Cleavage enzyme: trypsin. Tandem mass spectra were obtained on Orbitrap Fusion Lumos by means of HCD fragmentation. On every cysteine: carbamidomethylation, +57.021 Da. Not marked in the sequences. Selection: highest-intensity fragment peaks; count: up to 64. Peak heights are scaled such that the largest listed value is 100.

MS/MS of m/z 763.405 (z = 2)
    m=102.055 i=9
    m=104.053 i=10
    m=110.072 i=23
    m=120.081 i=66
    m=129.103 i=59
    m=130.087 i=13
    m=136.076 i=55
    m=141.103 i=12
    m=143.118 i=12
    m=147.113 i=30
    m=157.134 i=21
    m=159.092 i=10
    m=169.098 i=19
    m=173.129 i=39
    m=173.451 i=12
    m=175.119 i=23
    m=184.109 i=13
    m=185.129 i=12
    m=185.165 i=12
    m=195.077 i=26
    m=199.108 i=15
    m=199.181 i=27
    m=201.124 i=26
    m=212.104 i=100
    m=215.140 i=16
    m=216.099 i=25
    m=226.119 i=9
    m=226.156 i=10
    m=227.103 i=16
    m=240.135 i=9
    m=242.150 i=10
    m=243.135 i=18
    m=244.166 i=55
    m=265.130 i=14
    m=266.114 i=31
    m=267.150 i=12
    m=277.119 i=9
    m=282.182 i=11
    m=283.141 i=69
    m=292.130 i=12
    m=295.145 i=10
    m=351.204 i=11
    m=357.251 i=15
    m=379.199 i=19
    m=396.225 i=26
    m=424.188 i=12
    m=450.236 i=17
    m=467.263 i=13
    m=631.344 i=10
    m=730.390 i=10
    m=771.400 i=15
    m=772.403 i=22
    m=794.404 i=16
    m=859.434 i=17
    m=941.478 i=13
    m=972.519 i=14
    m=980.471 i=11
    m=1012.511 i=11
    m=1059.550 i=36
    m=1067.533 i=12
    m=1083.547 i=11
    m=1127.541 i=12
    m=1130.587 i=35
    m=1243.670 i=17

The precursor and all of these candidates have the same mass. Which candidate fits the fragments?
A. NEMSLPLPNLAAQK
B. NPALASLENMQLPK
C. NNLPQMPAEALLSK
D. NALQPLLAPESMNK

B - NPALASLENMQLPK. How many b and y ions match? 1 for A, 13 for B, 1 for C and 1 for D.

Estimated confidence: very high
Labelled peaks:
m/z 102.055: Imm-E
m/z 104.053: Imm-M
m/z 129.103: y1-H2O
m/z 130.087: y1-NH3
m/z 141.103: int(PA-CO)
m/z 147.113: y1
m/z 157.134: int(AL-CO)
m/z 169.098: int(PA)
m/z 173.129: int(SL-CO)
m/z 184.109: a2
m/z 185.129: int(AL)
m/z 195.077: b2-NH3
m/z 201.124: int(SL)
m/z 212.104: b2
m/z 215.140: int(LE-CO)
m/z 226.156: y2-H2O
m/z 242.150: int(QL)
m/z 243.135: int(LE)
m/z 244.166: y2
m/z 265.130: b3-H2O
m/z 266.114: b3-NH3
m/z 282.182: int(PAL)
m/z 283.141: b3
m/z 357.251: y3
m/z 379.199: b4-NH3
m/z 396.225: b4
m/z 450.236: b5-NH3
m/z 467.263: b5
m/z 730.390: y6
m/z 859.434: y7
m/z 972.519: y8
m/z 1059.550: y9
m/z 1130.587: y10
m/z 1243.670: y11